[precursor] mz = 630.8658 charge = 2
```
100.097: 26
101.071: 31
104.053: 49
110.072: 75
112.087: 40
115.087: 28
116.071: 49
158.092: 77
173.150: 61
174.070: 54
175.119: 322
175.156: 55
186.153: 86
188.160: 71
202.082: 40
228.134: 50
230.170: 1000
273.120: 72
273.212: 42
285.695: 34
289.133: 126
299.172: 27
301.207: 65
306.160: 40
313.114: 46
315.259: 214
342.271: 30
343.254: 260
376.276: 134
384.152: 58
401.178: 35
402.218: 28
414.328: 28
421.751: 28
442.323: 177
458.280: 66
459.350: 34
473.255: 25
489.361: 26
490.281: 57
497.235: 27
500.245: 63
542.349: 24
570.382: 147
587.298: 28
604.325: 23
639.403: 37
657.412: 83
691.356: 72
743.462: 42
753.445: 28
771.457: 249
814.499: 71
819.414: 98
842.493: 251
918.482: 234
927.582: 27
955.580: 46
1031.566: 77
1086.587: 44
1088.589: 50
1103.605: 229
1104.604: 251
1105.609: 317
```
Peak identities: 175.12 -> y1; 306.16 -> y2; 490.28 -> y4; 604.33 -> y5; 691.36 -> y6; 819.41 -> y7; 918.48 -> y8; 343.25 -> b1; 442.32 -> b2; 570.38 -> b3; 657.41 -> b4; 771.46 -> b5; 842.49 -> b6; 955.58 -> b7; 158.09 -> y1-NH3; 289.13 -> y2-NH3; 402.22 -> y3-NH3; 473.26 -> y4-NH3; 587.30 -> y5-NH3; 639.40 -> b4-H2O; 753.45 -> b5-H2O; 315.26 -> a1; 414.33 -> a2; 743.46 -> a5; 814.50 -> a6; 927.58 -> a7; 202.08 -> internal SN; 228.13 -> internal VQ; 273.12 -> internal SNA; 299.17 -> internal NAI; 401.18 -> internal QSNA; 101.07 -> immonium Q; 104.05 -> immonium M; 112.09 -> immonium R-NH3; 230.17 -> whole tag
Putative IDs:
1. [TMT6plex]-IVQSNAIMR 99%
Modified residues: a TMT 6/10/11-plex tag on the N-terminus
Formula: C51[13C]4H98N15[15N]O15S
Monoisotopic mass: 1259.7223 Da
Error: -4.1 ppm
Matched intensity: 66%
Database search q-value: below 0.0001
Order not shown by the fragments: none

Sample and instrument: Organism: Danio rerio. Sample conditions: material: testis; time: 21 days exposure. Protease: trypsin. The instrument used was Q Exactive.